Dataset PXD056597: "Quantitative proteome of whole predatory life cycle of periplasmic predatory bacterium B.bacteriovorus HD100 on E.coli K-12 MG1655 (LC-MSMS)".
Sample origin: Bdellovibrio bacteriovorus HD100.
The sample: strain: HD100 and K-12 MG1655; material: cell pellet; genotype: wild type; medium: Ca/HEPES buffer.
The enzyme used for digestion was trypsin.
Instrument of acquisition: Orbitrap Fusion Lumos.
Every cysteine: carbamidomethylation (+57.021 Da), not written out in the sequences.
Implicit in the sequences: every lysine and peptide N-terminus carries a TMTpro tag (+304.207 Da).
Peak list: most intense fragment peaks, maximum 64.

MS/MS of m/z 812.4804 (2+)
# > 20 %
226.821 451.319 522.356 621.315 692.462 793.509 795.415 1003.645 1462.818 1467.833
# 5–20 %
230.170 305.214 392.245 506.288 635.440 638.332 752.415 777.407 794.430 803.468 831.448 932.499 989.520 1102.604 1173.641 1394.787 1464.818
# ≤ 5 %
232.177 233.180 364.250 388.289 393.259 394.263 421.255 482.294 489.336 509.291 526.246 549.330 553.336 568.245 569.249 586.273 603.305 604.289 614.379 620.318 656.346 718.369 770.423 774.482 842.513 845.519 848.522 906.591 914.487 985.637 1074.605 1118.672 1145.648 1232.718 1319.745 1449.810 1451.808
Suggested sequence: SNDPLTGLAK, secure
Modified residues: only the fixed ones
Chemical formula: C59[13C]14H124N14[15N]4O22
Intensity explained: 64%
From protein: Polysialic acid capsule expression protein (kpsF, Q6MPN9)
Order taken from the database: none
Interpreted peaks: tag ion at 305.21 | a1 at 364.25 | b1 at 392.25 | y1 at 451.32 | internal PLTGL at 482.29 | b2 at 506.29 | y2 at 522.36 | internal PLTGLA at 553.34 | b3-H2O at 603.31 | b3-NH3 at 604.29 | b3 at 621.32 | y3 at 635.44 | y4 at 692.46 | b4 at 718.37 | y5 at 793.51 | p-H2O(2+) at 803.47 | b5 at 831.45 | y6 at 906.59 | b6-H2O at 914.49 | b6 at 932.50 | y7-H2O at 985.64 | b7 at 989.52 | y7 at 1003.65 | a8 at 1074.61 | b8 at 1102.60 | y8 at 1118.67 | a9 at 1145.65 | b9 at 1173.64 | y9 at 1232.72